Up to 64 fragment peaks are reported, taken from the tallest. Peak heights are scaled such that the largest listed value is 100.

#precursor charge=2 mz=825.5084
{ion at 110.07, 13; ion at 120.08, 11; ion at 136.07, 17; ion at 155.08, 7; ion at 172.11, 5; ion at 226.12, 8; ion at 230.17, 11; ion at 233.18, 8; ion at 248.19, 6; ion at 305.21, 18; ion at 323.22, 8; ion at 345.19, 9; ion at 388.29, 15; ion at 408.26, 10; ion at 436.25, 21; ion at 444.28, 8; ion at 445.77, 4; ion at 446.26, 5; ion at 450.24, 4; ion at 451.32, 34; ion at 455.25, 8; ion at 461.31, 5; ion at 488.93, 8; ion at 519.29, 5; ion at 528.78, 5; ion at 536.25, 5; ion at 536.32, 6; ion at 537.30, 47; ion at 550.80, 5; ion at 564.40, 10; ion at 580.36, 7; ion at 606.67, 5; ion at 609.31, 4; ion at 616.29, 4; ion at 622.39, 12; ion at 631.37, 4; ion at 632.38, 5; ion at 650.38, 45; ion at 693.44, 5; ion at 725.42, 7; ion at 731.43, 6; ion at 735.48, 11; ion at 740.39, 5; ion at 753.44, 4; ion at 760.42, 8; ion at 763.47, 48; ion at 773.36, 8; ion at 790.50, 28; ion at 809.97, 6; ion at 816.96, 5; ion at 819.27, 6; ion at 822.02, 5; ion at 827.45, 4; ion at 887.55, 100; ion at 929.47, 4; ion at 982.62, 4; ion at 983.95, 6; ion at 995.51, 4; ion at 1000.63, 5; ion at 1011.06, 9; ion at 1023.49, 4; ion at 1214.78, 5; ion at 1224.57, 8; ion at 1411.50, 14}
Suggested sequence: [+304.2071]-MTILPPLEK[+304.2071]
Assignment confidence: secure, 99%
Alternative assignments: none
Modifications: a TMTpro tag on the N-terminus and a TMTpro tag on K9
Molecular formula: C64[13C]14H134N12[15N]4O19S
Calculated monoisotopic mass: 1649.0083 Da
Mass error: -3.7 ppm
Backbone bonds with an ion: 8 of 8
Order not fixed by the main ion series: none
Fragment annotation: [(887.55, "y5"), (763.47, "b4"), (537.30, "b2"), (650.38, "b3"), (451.32, "y1"), (790.50, "y4"), (436.25, "b1"), (305.21, "tag ion"), (622.39, "a3"), (735.48, "a4"), (408.26, "a1"), (444.28, "y5^2"), (580.36, "y2"), (632.38, "b3-H2O"), (693.44, "y3"), (519.29, "b2-H2O"), (1000.63, "y6"), (982.62, "y6-H2O")]

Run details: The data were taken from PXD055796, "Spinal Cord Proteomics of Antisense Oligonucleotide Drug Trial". The biological material was derived from Homo sapiens. Enzyme used for proteolysis: trypsin. Note that the data were acquired on Orbitrap Astral with HCD fragmentation.